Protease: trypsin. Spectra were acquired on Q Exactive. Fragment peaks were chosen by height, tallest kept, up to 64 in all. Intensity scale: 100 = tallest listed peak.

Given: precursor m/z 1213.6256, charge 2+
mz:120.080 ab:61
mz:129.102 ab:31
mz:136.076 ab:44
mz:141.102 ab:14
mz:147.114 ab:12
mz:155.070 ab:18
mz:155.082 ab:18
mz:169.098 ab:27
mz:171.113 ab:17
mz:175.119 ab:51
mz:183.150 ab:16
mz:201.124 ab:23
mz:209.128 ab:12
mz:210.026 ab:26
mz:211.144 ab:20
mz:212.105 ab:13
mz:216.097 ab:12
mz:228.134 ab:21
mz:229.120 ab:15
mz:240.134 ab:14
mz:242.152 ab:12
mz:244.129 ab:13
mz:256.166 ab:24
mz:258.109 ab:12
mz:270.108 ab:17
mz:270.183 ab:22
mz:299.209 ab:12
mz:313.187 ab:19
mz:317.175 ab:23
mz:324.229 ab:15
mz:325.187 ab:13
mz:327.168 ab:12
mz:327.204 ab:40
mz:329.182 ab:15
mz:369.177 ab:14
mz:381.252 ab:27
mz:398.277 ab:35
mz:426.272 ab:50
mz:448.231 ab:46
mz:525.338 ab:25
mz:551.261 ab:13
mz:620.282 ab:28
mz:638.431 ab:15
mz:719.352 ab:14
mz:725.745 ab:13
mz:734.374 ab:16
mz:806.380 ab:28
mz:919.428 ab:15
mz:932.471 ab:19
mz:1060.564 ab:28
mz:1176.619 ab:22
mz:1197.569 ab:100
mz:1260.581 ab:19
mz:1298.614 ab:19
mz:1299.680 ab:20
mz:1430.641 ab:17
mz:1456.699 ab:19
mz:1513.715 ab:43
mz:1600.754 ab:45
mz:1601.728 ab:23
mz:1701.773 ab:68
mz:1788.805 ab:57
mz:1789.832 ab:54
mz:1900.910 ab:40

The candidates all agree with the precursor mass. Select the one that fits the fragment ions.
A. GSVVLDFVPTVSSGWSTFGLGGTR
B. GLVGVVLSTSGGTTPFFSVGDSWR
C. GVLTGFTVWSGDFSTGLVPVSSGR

Which one? B, GLVGVVLSTSGGTTPFFSVGDSWR. b and y ion matches: 2 for A, 18 for B and 2 for C.

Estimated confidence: 99%
Ions assigned: [(175.12, "y1"), (448.23, "y3"), (620.28, "y5"), (719.35, "y6"), (806.38, "y7"), (1197.57, "y10"), (1298.61, "y11"), (1456.70, "y13"), (1513.72, "y14"), (1600.75, "y15"), (1701.77, "y16"), (1788.81, "y17"), (171.11, "b2"), (270.18, "b3"), (327.20, "b4"), (426.27, "b5"), (525.34, "b6"), (638.43, "b7"), (1176.62, "y23-NH3++"), (299.21, "a4"), (398.28, "a5"), (201.12, "int(LS)"), (216.10, "int(GGT)"), (244.13, "int(SVG)"), (256.17, "int(VGV)"), (120.08, "imm F")]